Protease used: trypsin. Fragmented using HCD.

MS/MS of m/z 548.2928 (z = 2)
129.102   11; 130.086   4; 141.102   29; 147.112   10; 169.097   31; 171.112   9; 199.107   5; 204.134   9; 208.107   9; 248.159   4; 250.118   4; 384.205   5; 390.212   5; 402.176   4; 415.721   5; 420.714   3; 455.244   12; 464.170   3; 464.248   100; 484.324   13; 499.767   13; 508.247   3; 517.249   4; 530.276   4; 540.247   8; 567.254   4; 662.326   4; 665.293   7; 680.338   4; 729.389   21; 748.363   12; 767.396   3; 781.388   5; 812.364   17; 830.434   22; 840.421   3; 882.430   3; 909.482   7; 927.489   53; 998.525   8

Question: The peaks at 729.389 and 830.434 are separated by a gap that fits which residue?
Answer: Delta = 101.045; match: threonine (T) (residue mass 101.048).

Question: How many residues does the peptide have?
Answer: 11 residues in total.

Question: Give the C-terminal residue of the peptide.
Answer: The residue is lysine (K).

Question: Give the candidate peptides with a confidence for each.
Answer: PAPTGSHSLTK
How sure: very strong
Alternative assignments: none

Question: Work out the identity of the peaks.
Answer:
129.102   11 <y1-H2O>; 130.086   4 <y1-NH3>; 141.102   29 <a2>; 147.112   10 <y1>; 169.097   31 <b2>; 171.112   9 <PT-CO internal>; 199.107   5 <PT internal>; 204.134   9 <none>; 208.107   9 <none>; 248.159   4 <y2>; 250.118   4 <none>; 384.205   5 <none>; 390.212   5 <none>; 402.176   4 <none>; 415.721   5 <y8++>; 420.714   3 <none>; 455.244   12 <y9-H2O++>; 464.170   3 <none>; 464.248   100 <y9++>; 484.324   13 <none>; 499.767   13 <y10++>; 508.247   3 <none>; 517.249   4 <none>; 530.276   4 <none>; 540.247   8 <none>; 567.254   4 <PTGSHS internal>; 662.326   4 <none>; 665.293   7 <none>; 680.338   4 <none>; 729.389   21 <y7>; 748.363   12 <none>; 767.396   3 <none>; 781.388   5 <none>; 812.364   17 <none>; 830.434   22 <y8>; 840.421   3 <none>; 882.430   3 <none>; 909.482   7 <y9-H2O>; 927.489   53 <y9>; 998.525   8 <y10>

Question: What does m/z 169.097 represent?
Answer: The identity of the m/z 169.097 peak is b2: the first 2 residues (PA), charge 1+.

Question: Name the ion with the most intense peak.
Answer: At m/z 464.248 the ion is y9++, which denotes the last 9 residues (PTGSHSLTK), charge 2+.

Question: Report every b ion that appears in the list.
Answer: b2.